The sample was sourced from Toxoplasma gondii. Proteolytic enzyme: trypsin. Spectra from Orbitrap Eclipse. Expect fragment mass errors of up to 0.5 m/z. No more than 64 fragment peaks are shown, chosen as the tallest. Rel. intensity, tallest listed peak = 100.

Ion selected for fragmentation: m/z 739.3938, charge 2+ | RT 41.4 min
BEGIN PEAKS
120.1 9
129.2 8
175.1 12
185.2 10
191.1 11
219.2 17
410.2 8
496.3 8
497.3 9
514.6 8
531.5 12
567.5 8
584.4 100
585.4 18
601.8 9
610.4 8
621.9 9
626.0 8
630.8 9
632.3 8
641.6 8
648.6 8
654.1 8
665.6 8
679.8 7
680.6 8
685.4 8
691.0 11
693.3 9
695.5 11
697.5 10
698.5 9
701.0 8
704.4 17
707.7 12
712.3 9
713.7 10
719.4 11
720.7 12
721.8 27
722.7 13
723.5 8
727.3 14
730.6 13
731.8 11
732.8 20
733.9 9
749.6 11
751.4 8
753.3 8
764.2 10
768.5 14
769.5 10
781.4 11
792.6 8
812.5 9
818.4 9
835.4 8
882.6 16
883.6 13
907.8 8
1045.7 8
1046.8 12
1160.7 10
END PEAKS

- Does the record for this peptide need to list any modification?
  None to report.

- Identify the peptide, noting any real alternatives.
  AFVDYNAIPPSKR (0.99)

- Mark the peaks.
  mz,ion
120.1,imm F
175.1,y1+
191.1,a2+
219.2,b2+
514.6,y9-H2O++
584.4,y5+
585.4,y5+ 13C
693.3,b6-NH3+
697.5,y6+
730.6,precursor-H2O++
751.4,y7-NH3+
753.3,a7+
768.5,y7+
781.4,b7+
882.6,y8+
1045.7,y9+
1160.7,y10+

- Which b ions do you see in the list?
  b2 and b7.

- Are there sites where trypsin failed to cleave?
  The chain stayed uncut after K12, which makes 1.

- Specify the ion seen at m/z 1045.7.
  The peak at m/z 1045.7 comes from y9+, that is, the last 9 residues (YNAIPPSKR), charge 1+.